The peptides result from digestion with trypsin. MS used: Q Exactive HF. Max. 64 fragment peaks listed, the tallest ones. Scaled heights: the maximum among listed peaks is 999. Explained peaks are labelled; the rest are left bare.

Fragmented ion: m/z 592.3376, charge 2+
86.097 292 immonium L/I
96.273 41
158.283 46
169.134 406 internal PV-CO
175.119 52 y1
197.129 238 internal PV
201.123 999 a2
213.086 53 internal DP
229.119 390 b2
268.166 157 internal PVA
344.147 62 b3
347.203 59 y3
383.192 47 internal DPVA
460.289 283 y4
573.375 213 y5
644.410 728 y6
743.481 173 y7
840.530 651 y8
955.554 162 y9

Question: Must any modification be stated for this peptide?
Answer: No, nothing to report.

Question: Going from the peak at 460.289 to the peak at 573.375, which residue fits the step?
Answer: Delta = 113.086; match: leucine or isoleucine (L/I) (residue mass 113.084).

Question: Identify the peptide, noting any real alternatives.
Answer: DLDPVAILTAR
Match confidence: near certain, 99%
Other contenders: none close

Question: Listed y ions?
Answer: y1, y3, y4, y5, y6, y7, y8 and y9.

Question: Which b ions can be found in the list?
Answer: b2 and b3.

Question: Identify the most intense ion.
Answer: m/z 201.123 is identified as a2, representing the first 2 residues (DL), charge 1+, minus CO.